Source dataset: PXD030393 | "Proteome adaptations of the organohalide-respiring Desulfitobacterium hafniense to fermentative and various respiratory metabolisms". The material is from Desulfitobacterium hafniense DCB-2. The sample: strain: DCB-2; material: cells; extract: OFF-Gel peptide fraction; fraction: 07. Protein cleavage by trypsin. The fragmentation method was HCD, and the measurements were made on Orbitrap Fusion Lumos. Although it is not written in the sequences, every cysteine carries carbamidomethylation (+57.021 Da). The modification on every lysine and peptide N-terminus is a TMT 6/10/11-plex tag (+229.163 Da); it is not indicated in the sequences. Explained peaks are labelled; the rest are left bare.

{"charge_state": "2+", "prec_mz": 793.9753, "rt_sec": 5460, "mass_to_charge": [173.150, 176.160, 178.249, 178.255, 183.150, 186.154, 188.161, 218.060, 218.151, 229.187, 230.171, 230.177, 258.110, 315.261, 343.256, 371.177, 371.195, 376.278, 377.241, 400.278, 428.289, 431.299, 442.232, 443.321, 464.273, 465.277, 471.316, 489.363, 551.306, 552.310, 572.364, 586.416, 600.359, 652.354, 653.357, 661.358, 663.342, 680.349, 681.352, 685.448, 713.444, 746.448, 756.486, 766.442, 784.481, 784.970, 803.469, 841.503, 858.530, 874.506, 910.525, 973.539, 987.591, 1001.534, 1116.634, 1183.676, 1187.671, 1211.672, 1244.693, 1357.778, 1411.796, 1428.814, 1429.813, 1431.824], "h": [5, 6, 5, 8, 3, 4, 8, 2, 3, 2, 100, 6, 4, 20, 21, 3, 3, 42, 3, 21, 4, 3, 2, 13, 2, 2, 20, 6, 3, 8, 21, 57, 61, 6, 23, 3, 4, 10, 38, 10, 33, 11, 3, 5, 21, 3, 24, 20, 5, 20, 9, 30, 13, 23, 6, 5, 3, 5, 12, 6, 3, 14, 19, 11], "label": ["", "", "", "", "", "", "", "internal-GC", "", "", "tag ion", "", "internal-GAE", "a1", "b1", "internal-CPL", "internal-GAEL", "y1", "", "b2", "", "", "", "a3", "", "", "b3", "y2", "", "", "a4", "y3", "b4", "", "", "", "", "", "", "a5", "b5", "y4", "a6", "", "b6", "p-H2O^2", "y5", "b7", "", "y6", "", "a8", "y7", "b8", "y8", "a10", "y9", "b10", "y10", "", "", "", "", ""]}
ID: LGAELAGCPLK (high, 99%)
Mods: only the fixed ones | Precursor mass error: +5.9 ppm | Explained intensity: 73% | Organism: Desulfitobacterium hafniense